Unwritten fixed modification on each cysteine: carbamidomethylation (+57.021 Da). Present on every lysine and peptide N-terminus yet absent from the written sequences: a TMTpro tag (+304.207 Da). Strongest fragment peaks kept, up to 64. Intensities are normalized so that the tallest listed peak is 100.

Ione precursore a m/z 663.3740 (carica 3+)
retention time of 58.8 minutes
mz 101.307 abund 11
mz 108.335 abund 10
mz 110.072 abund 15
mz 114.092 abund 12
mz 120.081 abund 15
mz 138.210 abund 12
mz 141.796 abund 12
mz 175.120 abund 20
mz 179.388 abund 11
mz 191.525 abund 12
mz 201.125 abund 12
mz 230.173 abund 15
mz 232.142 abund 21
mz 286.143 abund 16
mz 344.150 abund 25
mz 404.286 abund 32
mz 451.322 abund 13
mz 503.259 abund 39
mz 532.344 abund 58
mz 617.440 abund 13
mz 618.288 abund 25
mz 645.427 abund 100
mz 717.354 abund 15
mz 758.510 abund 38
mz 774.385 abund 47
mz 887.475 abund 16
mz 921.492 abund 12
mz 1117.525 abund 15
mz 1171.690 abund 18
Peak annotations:
175.120: y1
232.142: y2
503.259: y5
618.288: y6
717.354: y7
774.385: y8
887.475: y9
1117.525: y11
404.286: b1
532.344: b2
645.427: b3
758.510: b4
617.440: a3
286.143: internal DLG
Likeliest peptide: VQLILDDLGVDAAEGR, probability 99%
Mods: only the fixed ones | Error: +4.6 ppm | Bond coverage: 12 of 15 | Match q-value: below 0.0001

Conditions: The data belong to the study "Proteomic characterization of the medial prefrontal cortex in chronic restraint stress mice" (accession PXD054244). Biological source: Mus musculus. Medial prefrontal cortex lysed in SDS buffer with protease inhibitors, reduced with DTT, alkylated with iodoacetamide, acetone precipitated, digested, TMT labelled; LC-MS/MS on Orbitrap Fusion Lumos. Recorded for this sample: material: medial prefrontal cortex. Cleaved with trypsin. Measurements were performed with Orbitrap Fusion Lumos as the instrument.